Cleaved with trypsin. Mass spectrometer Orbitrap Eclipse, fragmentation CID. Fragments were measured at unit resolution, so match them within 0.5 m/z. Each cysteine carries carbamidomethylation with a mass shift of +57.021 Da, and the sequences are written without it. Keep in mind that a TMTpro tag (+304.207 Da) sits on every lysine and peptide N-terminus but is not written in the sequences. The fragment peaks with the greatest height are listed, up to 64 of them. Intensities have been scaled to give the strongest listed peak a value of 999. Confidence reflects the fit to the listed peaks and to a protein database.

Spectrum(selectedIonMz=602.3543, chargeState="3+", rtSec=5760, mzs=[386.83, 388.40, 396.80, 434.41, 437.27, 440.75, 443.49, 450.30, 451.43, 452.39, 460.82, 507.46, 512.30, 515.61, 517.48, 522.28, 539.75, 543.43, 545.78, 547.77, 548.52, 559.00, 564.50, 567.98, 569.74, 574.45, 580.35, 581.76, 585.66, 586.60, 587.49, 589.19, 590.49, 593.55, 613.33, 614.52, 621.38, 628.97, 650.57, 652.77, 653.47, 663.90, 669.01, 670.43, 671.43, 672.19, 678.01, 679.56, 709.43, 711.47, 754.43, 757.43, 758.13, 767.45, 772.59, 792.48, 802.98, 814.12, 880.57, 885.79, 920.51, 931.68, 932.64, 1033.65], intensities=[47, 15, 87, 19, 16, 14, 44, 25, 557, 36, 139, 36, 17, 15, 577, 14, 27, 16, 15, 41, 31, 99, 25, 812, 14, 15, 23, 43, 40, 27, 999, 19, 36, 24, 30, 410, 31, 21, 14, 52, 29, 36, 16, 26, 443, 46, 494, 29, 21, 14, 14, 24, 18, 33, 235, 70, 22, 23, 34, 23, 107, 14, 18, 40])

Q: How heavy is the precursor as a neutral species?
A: The calculation (m/z − 1.00728) × 3 returns 1804.041 Da.

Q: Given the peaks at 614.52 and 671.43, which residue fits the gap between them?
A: Spacing 56.91 -> glycine (G), residue mass 57.02.

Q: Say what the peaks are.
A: 451.43 [y1], 614.52 [y2], 671.43 [y3], 772.59 [y4], 443.49 [y5²⁺], 507.46 [y6²⁺], 679.56 [b3], 792.48 [b4], 396.80 [b4²⁺], 920.51 [b5], 460.82 [b5²⁺], 1033.65 [b6], 517.48 [b6²⁺], 567.98 [b7²⁺], 678.01 [b9²⁺], 653.47 [y3-H2O], 559.00 [b7-H2O²⁺], 587.49 [b8-H2O²⁺], 452.39 [y1 iso1]

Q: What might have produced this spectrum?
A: TCLLQITGYK (99%)

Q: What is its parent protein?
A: ELMO domain-containing protein 2 (Elmod2, Q8BGF6), residues 97 to 106.